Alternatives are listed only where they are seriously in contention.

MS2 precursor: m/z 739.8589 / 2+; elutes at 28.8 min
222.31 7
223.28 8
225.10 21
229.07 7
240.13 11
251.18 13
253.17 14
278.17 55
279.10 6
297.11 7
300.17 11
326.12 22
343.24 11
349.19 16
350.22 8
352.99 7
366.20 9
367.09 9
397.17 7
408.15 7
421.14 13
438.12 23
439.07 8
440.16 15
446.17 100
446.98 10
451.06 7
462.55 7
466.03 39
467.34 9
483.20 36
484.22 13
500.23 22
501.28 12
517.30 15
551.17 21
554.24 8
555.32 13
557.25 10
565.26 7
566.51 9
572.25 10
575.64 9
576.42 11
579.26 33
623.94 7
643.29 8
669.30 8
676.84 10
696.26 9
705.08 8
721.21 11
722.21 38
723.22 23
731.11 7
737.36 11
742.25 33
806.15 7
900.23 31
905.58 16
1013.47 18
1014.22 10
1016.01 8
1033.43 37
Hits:
1) VNDHLYYQPAMK (0.99)
Explained intensity: 43% | Backbone bonds with an ion: 6 of 11 | Protein match: Chitosanase (csn, O07921) | Position in protein: 148-159 | Protein's organism: Bacillus subtilis | Order not fixed by the main ion series: V1-H4, Y7-Q8, M11-K12
Fragment annotation:
  278.17 y2
  349.19 y3
  438.12 a4
  446.17 y4
  446.98 y4 isotope
  466.03 b4
  551.17 a5
  557.25 y5-NH3
  579.26 b5
  737.36 y6
  742.25 b6
  900.23 y7
  1013.47 y8
  1033.43 b8

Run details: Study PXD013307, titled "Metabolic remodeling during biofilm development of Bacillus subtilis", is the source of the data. The sample originates from Bacillus subtilis subsp. subtilis NCIB 3610 = ATCC 6051 = DSM 10. Conditions of this sample: strain: NCIB 3610; material: pellicle biofilm cells; time: 28 h. The proteins had been digested by trypsin. The peptide ions were fragmented by HCD. Fragment tolerance: 0.5 m/z.